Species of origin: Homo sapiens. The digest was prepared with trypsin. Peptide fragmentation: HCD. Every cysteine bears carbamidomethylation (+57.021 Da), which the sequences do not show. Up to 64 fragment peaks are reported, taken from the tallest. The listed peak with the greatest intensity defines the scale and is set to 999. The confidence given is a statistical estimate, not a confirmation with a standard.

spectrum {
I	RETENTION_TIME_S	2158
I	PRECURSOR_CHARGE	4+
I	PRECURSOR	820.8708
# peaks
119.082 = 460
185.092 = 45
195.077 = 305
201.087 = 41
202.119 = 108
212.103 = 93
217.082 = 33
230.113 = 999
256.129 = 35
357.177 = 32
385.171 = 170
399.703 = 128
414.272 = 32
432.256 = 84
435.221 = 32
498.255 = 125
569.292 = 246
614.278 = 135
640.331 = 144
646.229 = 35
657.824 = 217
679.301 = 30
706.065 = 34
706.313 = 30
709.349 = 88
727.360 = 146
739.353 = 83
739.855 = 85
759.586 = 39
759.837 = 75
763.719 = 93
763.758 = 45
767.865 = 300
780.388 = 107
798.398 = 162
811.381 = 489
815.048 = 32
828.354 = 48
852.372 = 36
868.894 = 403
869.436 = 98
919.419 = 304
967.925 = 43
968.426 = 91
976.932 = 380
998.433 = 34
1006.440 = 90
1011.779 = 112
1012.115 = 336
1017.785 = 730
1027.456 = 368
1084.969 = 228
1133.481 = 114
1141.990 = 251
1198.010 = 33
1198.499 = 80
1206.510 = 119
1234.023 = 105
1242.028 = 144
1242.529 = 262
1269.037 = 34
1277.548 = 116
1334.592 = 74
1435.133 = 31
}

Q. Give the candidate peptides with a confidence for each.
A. {"TQPSAELAAENDTDTDSGYGGEAEARPDREK": 0.99}

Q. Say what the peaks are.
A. 185.092 -> internal-PS; 201.087 -> internal-AE; 202.119 -> a2; 212.103 -> b2-H2O; 217.082 -> internal-DT; 230.113 -> b2; 256.129 -> internal-PSA; 385.171 -> internal-PSAE; 432.256 -> y3; 498.255 -> internal-PSAEL; 569.292 -> internal-PSAELA; 614.278 -> b6; 657.824 -> y12²⁺; 709.349 -> b7-H2O; 727.360 -> b7; 739.353 -> y13²⁺; 739.855 -> y13²⁺+i; 767.865 -> y14²⁺; 780.388 -> b8-H2O; 798.398 -> b8; 811.381 -> y15²⁺; 828.354 -> y23³⁺; 868.894 -> y16²⁺; 869.436 -> b9; 919.419 -> y17²⁺; 967.925 -> y18-H2O²⁺; 968.426 -> y18-NH3²⁺; 976.932 -> y18²⁺; 1017.785 -> y29³⁺; 1027.456 -> y19²⁺; 1084.969 -> y20²⁺; 1133.481 -> y21-NH3²⁺; 1141.990 -> y21²⁺; 1206.510 -> y22²⁺; 1242.028 -> y23²⁺; 1242.529 -> y23²⁺+i; 1269.037 -> y24-NH3²⁺; 1277.548 -> y24²⁺

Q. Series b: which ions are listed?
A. b2, b6, b7, b8 and b9.

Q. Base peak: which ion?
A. m/z 230.113 is assigned as b2, that is, the first 2 residues (TQ), charge 1+.

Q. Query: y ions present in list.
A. y3, y12, y13, y14, y15, y16, y17, y18, y19, y20, y21, y22, y23, y24 and y29.

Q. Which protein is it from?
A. Class E basic helix-loop-helix protein 41 (BHLHE41, Q9C0J9), residues 224 to 254.